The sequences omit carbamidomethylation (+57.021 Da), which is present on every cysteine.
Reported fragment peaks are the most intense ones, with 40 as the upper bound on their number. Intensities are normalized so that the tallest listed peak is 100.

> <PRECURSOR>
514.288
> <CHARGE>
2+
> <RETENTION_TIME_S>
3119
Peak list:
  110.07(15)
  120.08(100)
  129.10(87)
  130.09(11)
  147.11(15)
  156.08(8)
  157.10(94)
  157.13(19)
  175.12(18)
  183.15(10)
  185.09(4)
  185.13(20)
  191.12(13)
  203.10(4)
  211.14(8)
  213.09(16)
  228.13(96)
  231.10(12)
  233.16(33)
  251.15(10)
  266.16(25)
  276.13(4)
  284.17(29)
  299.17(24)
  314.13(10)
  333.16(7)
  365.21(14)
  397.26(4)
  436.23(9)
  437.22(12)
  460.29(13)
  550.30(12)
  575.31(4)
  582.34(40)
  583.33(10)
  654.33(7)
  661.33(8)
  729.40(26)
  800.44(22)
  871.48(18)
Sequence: (+43.01)-LAAFGQLHK
Estimated confidence: 0.90
Modifications: carbamylation on the N-terminus
Chemical formula: C47H74N14O12
Calculated monoisotopic mass: 1026.5611 Da
Matched intensity: 73%
Protein match: Interleukin enhancer-binding factor 3 (ILF3, Q12906)
Location: 324-332
Fragment annotation:
m/z 110.07: imm. H
m/z 120.08: imm. F
m/z 129.10: a1
m/z 130.09: y1-NH3
m/z 147.11: y1
m/z 157.10: b1
m/z 228.13: b2
m/z 251.15: internal LH
m/z 266.16: y2-H2O
m/z 276.13: internal AFG
m/z 284.17: y2
m/z 299.17: b3
m/z 333.16: internal FGQ
m/z 365.21: y6 2+
m/z 397.26: y3
m/z 436.23: internal GQLH
m/z 582.34: y5
m/z 729.40: y6
m/z 800.44: y7
m/z 871.48: y8

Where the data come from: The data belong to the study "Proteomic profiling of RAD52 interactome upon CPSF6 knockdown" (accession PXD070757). Source species: Homo sapiens. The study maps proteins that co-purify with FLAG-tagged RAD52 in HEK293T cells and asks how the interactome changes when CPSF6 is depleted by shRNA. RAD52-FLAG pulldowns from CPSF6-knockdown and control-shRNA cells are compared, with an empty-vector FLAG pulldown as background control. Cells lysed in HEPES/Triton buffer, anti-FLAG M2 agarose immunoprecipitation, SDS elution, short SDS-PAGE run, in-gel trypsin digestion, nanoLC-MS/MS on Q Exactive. Experimental condition: strain: HEK293T; material: cells; treatment: RAD52-FLAG bait; extract: anti-FLAG immunoprecipitation. Enzyme: trypsin. The fragmentation method was HCD, and the measurements were made on Q Exactive.